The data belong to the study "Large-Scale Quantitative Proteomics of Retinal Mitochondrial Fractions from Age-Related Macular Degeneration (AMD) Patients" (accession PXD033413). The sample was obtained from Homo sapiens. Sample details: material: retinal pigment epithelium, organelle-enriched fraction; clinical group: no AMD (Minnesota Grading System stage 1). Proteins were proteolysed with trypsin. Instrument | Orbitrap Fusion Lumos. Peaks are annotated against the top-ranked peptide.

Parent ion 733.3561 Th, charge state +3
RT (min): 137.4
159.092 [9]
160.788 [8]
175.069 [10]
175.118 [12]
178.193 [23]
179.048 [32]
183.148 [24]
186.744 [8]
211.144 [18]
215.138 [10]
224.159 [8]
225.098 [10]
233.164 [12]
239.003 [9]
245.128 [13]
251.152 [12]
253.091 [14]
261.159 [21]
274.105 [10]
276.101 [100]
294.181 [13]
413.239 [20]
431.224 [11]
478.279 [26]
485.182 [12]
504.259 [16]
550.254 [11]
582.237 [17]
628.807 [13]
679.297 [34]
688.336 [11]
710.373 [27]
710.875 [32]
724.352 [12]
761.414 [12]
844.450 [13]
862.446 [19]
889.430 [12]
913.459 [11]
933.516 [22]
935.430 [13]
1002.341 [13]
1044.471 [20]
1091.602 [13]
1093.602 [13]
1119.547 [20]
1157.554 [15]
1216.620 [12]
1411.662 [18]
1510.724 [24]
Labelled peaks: 179.048 = y1+, 276.101 = y2+, 688.336 = y6+, 251.152 = b2+, 478.279 = b5+, 761.414 = b7+, 862.446 = b8+, 1411.662 = b13+, 1510.724 = b14+, 844.450 = b8-H2O+, 504.259 = b9-H2O++, 413.239 = internal PTLT, 159.092 = immonium W
Possible peptides:
#1 HLGGIPWTYAEDAVPTLTPC(cam) (90%)
PTMs: carbamidomethylation on C20
Elemental formula: C100H148N24O30S
Monoisotopic mass: 2197.0514 Da
Share of listed intensity explained: 36%
Cleavages seen: 8 of 19
Source protein: Cytochrome b-c1 complex subunit 1, mitochondrial (UQCRC1, P31930)
Specificity: one end was not made by the enzyme
Residues whose order the peaks leave open: H1-L2, G3-I5, P6-W7, Y9-A13, P15-T18